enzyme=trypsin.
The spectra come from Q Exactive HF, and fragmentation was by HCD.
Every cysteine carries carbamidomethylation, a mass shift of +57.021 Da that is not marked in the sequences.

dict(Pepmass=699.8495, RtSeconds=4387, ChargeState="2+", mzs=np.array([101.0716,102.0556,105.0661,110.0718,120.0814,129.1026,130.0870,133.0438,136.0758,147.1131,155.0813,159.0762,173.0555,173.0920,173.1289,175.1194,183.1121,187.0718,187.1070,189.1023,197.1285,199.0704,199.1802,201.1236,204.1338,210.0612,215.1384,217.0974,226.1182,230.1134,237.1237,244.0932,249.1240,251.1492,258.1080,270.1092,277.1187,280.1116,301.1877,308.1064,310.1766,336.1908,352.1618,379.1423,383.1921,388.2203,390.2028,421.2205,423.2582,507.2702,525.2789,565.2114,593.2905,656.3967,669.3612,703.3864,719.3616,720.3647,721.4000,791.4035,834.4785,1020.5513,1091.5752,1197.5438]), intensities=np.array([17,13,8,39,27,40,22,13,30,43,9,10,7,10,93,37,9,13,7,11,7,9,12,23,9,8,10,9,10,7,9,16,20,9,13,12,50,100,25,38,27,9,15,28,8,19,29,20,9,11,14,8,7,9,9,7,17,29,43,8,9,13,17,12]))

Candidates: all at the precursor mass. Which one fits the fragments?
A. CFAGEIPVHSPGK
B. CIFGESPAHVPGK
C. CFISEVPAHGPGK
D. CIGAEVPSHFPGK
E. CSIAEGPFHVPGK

A fits best. The b and y ions that match come to 12 for A, 3 for B, 5 for C, 3 for D and 3 for E.

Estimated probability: 0.99
Peak assignments: {"a2+": 280.1116, "y7+": 721.4000, "y1+": 147.1131, "y1-H2O+": 129.1026, "imm(H)": 110.0718, "b2+": 308.1064, "b3+": 379.1423, "imm(F)": 120.0814, "y3+": 301.1877, "y1-NH3+": 130.0870, "int PVHS": 421.2205, "y4+": 388.2203, "y11+": 1091.5752, "y5+": 525.2789, "int AGE": 258.1080, "a1+": 133.0438, "imm(E)": 102.0556, "y10+": 1020.5513, "y5-H2O+": 507.2702, "y8+": 834.4785, "y2+": 204.1338, "b5+": 565.2114, "y2-NH3+": 187.1070, "y7-H2O+": 703.3864}